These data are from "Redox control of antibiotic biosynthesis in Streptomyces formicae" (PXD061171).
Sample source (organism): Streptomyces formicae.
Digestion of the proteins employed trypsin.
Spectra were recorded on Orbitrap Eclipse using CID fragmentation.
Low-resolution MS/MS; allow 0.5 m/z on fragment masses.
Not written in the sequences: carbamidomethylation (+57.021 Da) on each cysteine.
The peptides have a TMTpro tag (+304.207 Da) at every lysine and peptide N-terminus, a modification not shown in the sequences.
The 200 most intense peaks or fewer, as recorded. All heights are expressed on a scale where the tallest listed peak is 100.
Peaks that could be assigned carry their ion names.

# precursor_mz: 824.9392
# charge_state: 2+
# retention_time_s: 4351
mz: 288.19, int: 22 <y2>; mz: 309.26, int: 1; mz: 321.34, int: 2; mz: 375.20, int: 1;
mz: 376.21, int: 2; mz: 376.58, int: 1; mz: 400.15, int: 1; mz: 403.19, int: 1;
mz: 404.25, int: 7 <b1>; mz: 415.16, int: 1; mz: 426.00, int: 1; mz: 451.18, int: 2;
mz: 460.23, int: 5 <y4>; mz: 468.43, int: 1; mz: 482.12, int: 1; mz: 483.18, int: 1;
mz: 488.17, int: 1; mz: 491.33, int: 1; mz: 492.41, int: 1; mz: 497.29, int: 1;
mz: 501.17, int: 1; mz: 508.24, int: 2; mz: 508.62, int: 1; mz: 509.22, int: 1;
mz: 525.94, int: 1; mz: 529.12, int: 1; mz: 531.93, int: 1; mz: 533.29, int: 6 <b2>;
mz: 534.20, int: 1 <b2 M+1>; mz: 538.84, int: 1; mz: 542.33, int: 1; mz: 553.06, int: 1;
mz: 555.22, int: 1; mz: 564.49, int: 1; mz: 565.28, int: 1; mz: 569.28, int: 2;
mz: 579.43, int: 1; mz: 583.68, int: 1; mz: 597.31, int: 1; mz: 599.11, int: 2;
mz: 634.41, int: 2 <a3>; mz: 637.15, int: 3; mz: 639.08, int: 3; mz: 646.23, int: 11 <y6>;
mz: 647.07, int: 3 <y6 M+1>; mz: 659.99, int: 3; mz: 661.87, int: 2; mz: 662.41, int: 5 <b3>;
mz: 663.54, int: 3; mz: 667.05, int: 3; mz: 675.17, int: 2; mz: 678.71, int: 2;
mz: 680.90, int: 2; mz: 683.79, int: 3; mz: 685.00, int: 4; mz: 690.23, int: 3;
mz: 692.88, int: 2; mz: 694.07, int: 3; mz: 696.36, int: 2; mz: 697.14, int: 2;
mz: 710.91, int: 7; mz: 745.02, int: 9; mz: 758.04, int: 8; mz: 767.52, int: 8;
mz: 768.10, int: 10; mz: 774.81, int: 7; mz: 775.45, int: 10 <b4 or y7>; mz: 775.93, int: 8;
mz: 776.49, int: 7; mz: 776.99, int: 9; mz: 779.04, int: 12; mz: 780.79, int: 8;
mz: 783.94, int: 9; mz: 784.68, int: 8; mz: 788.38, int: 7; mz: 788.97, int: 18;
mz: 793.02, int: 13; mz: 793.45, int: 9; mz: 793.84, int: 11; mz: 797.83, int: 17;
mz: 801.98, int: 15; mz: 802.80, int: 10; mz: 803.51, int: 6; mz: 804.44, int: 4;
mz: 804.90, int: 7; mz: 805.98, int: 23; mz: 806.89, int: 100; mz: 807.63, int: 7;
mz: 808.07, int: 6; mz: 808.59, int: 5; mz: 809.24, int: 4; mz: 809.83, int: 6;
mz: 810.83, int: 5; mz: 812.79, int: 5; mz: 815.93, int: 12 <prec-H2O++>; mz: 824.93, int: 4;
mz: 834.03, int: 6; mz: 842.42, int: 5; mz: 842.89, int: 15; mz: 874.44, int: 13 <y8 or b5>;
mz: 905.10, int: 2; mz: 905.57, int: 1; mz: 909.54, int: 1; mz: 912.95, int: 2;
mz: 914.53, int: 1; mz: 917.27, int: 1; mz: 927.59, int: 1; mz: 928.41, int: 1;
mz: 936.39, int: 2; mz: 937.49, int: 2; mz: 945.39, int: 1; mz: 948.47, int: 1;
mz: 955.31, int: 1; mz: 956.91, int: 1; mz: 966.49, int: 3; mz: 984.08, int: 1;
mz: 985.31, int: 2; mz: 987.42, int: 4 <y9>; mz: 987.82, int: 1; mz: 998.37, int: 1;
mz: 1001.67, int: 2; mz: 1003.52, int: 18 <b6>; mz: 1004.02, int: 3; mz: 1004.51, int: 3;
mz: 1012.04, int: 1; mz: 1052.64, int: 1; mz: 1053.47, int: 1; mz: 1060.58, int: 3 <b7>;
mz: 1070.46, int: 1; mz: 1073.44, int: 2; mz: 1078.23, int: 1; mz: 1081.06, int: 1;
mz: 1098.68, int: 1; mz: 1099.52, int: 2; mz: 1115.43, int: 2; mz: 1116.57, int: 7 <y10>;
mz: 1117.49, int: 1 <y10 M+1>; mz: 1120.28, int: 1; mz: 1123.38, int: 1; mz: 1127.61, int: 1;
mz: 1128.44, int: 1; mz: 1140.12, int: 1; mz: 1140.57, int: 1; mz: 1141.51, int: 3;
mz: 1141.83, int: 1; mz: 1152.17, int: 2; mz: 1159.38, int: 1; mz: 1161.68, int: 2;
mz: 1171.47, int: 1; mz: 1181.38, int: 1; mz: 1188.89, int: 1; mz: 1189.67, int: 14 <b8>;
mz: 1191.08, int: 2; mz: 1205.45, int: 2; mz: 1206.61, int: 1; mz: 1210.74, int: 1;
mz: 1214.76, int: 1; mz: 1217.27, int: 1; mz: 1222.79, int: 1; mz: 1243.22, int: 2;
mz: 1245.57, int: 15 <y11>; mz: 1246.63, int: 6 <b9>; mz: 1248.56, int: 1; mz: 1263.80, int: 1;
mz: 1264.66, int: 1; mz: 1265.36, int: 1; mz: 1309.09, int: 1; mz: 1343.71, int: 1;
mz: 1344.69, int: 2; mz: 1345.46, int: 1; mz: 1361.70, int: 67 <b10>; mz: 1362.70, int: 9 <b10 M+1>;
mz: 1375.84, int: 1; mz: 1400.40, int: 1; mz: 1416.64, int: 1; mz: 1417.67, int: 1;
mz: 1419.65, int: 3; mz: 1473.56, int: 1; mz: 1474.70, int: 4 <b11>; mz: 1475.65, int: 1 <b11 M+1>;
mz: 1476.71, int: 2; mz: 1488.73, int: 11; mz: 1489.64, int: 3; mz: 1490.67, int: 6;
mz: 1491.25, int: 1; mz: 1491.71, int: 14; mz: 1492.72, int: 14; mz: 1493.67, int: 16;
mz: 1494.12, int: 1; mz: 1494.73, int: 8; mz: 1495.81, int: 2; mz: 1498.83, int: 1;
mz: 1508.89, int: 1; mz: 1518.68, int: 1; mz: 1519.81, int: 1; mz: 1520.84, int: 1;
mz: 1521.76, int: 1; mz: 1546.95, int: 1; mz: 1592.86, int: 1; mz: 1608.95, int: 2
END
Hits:
* VEEIVEGEGDLR | 99%
PTMs: only the fixed ones; Monoisotopic mass: 1647.8640 Da; Precursor mass error: -0.1 ppm; Matched intensity: 27%; Bonds covered: 9 of 11; From protein: OLD protein-like TOPRIM domain-containing protein (KY5_7898, A0A291QN30); Neutral mass: 1647.864 Da; Residues the ladder does not order: I4-E6